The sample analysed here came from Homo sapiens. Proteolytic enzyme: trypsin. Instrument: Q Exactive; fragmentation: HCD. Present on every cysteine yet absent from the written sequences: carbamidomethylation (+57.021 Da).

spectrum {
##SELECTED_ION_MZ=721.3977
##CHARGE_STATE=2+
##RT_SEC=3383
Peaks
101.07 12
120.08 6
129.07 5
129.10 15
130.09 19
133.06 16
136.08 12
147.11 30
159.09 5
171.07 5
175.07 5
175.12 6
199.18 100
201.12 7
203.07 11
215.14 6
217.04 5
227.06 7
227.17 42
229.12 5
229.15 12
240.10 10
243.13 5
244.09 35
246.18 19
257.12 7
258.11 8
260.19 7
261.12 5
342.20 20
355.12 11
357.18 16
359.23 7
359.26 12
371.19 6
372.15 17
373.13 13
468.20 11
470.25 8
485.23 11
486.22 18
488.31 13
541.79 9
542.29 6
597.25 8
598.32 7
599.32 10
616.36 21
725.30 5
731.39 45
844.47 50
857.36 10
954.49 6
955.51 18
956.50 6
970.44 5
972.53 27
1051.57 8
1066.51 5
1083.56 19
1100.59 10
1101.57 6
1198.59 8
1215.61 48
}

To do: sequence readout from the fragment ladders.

The precursor has m/z 721.3977 and charge 2+, which gives a neutral mass of 1440.781 Da.

Starting from water plus a proton (19.018), the y series reads from the C-terminus:
y1 147.11: +128.09 = K
y2 246.18: +99.07 = V
y3 359.26: +113.08 = L/I
y4 488.31: +129.05 = E
y5 616.36: +128.05 = Q
y6 731.39: +115.03 = D
y7 844.47: +113.08 = L/I
y8 972.53: +128.06 = Q
y9 1100.59: +128.06 = Q
y10 1215.61: +115.02 = D
Intact peptide (MH+) less the final y ion: 226.18 = possibly L/I + L/I

The b series is read from the N-terminus and starts from a proton (1.007):
b2 227.17: +226.16 = possibly L/I + L/I
b3 342.20: +115.03 = D
b5 598.32: +256.12 = possibly Q + Q
b(n) 954.49: +356.17 = unidentified residues

These singly charged ions give only part of the sequence: <gap 226.16>DQQLDQELVK. Leu and Ile weigh the same, so both are written L.

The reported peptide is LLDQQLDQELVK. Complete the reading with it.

Gap 226.16 -> LL (226.168)
Whole peptide: calculated 1440.782 Da, measured 1440.781.

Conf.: 99%
Fragment assignments:
| m/z | ion |
|---|---|
| 147.11 | y1 |
| 246.18 | y2 |
| 359.26 | y3 |
| 488.31 | y4 |
| 616.36 | y5 |
| 731.39 | y6 |
| 844.47 | y7 |
| 972.53 | y8 |
| 1100.59 | y9 |
| 1215.61 | y10 |
| 227.17 | b2 |
| 342.20 | b3 |
| 598.32 | b5 |
| 954.49 | b8 |
| 129.10 | y1-H2O |
| 130.09 | y1-NH3 |
| 229.15 | y2-NH3 |
| 955.51 | y8-NH3 |
| 1083.56 | y9-NH3 |
| 541.79 | y9-H2O++ |
| 542.29 | y9-NH3++ |
| 1198.59 | y10-NH3 |
| 199.18 | a2 |
| 201.12 | int. LD-CO |
| 215.14 | int. EL-CO |
| 229.12 | int. LD |
| 240.10 | int. QE-H2O |
| 243.13 | int. EL |
| 244.09 | int. DQ |
| 257.12 | int. QQ |
| 258.11 | int. QE |
| 355.12 | int. DQE-H2O |
| 357.18 | int. LDQ |
| 371.19 | int. QEL |
| 372.15 | int. DQQ |
| 373.13 | int. DQE |
| 485.23 | int. LDQQ |
| 486.22 | int. LDQE |
| 101.07 | Imm-Q |